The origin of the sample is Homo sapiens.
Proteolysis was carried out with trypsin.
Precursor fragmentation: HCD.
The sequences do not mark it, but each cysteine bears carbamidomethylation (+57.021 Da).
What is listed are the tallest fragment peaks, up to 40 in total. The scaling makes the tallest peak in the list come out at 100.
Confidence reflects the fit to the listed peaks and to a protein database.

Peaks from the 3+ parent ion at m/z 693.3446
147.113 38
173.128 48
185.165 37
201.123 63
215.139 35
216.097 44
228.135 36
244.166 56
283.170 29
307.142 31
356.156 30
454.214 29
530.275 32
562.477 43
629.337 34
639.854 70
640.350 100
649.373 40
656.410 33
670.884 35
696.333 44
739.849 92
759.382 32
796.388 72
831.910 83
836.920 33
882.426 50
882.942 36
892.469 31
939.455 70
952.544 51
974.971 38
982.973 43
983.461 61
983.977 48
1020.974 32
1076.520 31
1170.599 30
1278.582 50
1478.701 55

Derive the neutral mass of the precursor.
2077.012 Da, from (m/z − 1.00728) × 3.

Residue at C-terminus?
Residue: lysine (K).

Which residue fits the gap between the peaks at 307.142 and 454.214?
A difference of 147.072 is observed; it matches phenylalanine (F), residue mass 147.068.

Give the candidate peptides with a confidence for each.
ISNTAISISDHTALAQ[Deamidated]FCK
Confidence: very strong
Alternatives: none

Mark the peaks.
147.11 -> y1, 307.14 -> y2, 454.21 -> y3, 939.46 -> y8, 1076.52 -> y9, 1278.58 -> y11, 696.33 -> y12²⁺, 1478.70 -> y13, 739.85 -> y13²⁺, 796.39 -> y14²⁺, 831.91 -> y15²⁺, 882.43 -> y16²⁺, 982.97 -> y18²⁺, 201.12 -> b2, 173.13 -> a2, 216.10 -> int(NT)